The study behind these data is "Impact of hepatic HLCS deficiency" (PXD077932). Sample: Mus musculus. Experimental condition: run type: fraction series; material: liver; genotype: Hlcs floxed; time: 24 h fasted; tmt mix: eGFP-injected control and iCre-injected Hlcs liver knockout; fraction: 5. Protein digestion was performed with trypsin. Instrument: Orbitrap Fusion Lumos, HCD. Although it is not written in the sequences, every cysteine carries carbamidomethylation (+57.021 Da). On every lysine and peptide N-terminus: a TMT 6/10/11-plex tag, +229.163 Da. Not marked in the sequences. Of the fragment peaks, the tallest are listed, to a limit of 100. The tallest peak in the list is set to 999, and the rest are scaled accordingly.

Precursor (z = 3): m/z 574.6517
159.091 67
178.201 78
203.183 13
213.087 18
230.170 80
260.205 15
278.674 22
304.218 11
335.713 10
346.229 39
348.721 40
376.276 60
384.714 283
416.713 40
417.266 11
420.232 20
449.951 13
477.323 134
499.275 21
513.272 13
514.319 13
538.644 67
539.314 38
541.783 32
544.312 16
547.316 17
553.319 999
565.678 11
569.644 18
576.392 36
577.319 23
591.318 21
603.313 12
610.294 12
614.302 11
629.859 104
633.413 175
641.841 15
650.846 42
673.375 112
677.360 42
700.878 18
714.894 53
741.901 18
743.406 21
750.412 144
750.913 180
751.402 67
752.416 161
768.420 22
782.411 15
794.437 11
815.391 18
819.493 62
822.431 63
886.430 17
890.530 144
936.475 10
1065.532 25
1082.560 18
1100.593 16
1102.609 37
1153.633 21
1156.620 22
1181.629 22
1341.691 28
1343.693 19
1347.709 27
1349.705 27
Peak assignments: {"376.276": "y1 +K", "477.323": "y2 +T", "576.392": "y3 +V", "633.413": "y4 +G", "819.493": "y5 +W", "890.530": "y6 +A", "1102.609": "y8 +PD", "629.859": "y9(2+) +R", "673.375": "y10(2+) +S", "416.713": "b5(2+)", "603.313": "b3-NH3", "768.420": "b5-CH4SO", "815.391": "b5-NH3", "886.430": "b6-NH3", "1082.560": "b8-CH4SO", "1181.629": "b9-CH4SO", "553.319": "prec-CH4SO(3+)", "159.091": "immonium W", "230.170": "cleaved tag"}
Top candidate: M(ox)SRPDAWGVTK
Match probability: 0.99
Calculated monoisotopic mass: 1720.9336 Da; Precursor error: -0.2 ppm; Bonds covered: 9 of 10; Taxon: Mus musculus; Order not shown by the fragments: P4-D5